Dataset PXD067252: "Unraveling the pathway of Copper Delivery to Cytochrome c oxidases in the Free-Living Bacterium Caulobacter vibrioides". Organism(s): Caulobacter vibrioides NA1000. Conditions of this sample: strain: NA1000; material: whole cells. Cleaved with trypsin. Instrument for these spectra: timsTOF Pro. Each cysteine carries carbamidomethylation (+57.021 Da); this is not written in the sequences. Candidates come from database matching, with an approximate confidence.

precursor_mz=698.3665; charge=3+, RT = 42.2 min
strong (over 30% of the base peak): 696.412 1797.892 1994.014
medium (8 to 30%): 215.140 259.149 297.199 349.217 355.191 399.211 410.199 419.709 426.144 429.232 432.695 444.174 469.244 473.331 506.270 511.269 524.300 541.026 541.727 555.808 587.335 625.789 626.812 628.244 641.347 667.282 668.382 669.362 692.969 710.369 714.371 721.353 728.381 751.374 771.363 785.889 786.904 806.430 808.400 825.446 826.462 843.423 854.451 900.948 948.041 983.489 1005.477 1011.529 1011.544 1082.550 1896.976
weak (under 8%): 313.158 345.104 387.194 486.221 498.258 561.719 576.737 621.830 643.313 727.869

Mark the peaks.
1994.014 y18; 1797.892 y16; 696.412 y6; 1896.976 y17; 1011.544 y8; 506.270 y8++; 1082.550 b11; 983.489 b10; 524.300 b5; 825.446 y7; 555.808 y9++; 345.104 int. DDGG; 727.869 y13++

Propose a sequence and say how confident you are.
VPVIDDGGVMVWESHAILR
Estimated probability: 0.99
Not ruled out: none close

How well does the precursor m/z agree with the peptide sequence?
The calculated value is m/z 698.3665, and the resulting error is +0.1 ppm.